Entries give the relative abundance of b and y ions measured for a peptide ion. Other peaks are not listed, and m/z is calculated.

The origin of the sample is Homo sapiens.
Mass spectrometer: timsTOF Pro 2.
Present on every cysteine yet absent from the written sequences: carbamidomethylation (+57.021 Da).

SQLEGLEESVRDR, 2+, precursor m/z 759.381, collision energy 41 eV
458.225,999 [b4]
632.347,821 [y5]
757.373,944 [b7]
761.390,452 [y6]
1060.538,123 [y9]
1189.581,821 [y10]
1228.617,424 [b11]
1343.644,301 [b12]

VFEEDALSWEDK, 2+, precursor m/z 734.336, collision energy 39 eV
376.187,515 [b3]
664.294,989 [y5]
777.378,363 [y6]
848.415,555 [y7]
963.442,999 [y8]
1092.484,212 [y9]
1221.527,303 [y10]
1368.595,303 [y11]

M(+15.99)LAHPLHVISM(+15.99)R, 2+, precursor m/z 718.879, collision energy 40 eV
261.127,656 [b2]
332.164,504 [b3]
469.223,888 [b4]
522.270,394 [y4]
621.339,757 [y5]
679.360,999 [b6]
758.398,979 [y6]
871.482,464 [y7]
915.487,575 [b8]
968.535,545 [y8]
1028.571,353 [b9]
1105.594,202 [y9]
1176.631,696 [y10]

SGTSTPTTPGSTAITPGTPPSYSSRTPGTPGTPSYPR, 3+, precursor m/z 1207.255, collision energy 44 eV
272.172,873 [y2]
333.140,324 [b4]
522.267,337 [y4]
565.285,642 [y11^2]
615.809,503 [y12^2]
619.320,780 [y5]
733.336,999 [b8]
874.442,318 [y8]
974.443,450 [b11]
1075.490,476 [b12]
1129.564,212 [y11]
1130.553,470 [y22^2]
1146.527,364 [b13]
1230.611,384 [y12]
1259.611,589 [b14]
1360.659,443 [b15]
1444.215,496 [y29^2]
1494.739,364 [y30^2]
1501.223,463 [b32^2]
1514.733,165 [b17]
1615.781,278 [b18]

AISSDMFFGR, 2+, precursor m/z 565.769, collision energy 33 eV
379.209,789 [y3]
526.277,764 [y4]
657.318,999 [y5]
772.345,529 [y6]
859.377,621 [y7]
946.409,554 [y8]

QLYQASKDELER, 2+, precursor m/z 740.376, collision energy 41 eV
533.272,685 [b4]
546.288,666 [y4]
604.309,771 [b5]
661.315,999 [y5]
789.410,466 [y6]
876.442,875 [y7]
934.463,380 [b8]
947.479,590 [y8]
1075.538,647 [y9]
1238.601,476 [y10]
1351.685,476 [y11]

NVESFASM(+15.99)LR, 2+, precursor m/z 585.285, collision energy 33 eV
288.203,719 [y2]
343.161,433 [b3]
430.193,755 [b4]
435.238,999 [y3]
522.270,964 [y4]
593.308,356 [y5]
740.376,531 [y6]
827.408,517 [y7]
956.451,426 [y8]

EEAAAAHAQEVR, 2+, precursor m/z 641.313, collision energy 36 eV
472.204,663 [b5]
602.326,893 [y5]
680.300,577 [b7]
739.385,663 [y6]
751.337,538 [b8]
810.422,999 [y7]
881.459,471 [y8]
952.496,230 [y9]
1008.438,932 [b10]
1023.533,490 [y10]
1107.506,509 [b11]
1152.576,202 [y11]

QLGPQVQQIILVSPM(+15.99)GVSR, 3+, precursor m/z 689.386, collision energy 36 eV
331.668,901 [y6^2]
524.283,426 [b5]
623.351,512 [b6]
662.329,694 [y6]
749.361,889 [y7]
751.410,134 [b7]
848.429,548 [y8]
879.468,877 [b8]
884.493,488 [y16^2]
961.514,585 [y9]
992.552,719 [b9]
1074.598,999 [y10]
1105.636,560 [b10]
1187.682,110 [y11]
1218.720,829 [b11]

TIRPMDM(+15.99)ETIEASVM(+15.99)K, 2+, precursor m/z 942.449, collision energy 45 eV
294.148,951 [y2]
371.240,770 [b3]
393.217,999 [y3]
480.249,674 [y4]
551.286,578 [y5]
680.328,481 [y6]
714.360,819 [b6]
894.460,566 [y8]
1204.570,505 [b10]
1285.565,879 [y11]
1333.613,734 [b11]
1404.650,759 [b12]

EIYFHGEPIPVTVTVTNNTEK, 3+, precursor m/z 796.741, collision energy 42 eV
377.203,199 [y3]
406.197,246 [b3]
487.224,350 [b8^2]
503.264,484 [y9^2]
543.766,298 [b9^2]
553.266,208 [b4]
592.293,199 [b10^2]
605.289,290 [y5]
651.849,459 [y12^2]
690.325,255 [b5]
692.351,199 [b12^2]
706.337,640 [y6]
747.346,225 [b6]
805.405,290 [y7]
876.389,389 [b7]
906.453,999 [y8]
973.441,268 [b8]
1005.521,316 [y9]
1006.510,307 [b18^2]
1086.526,493 [b9]
1106.569,272 [y10]
1205.637,281 [y11]
1282.647,342 [b11]
1302.690,324 [y12]
1383.694,311 [b12]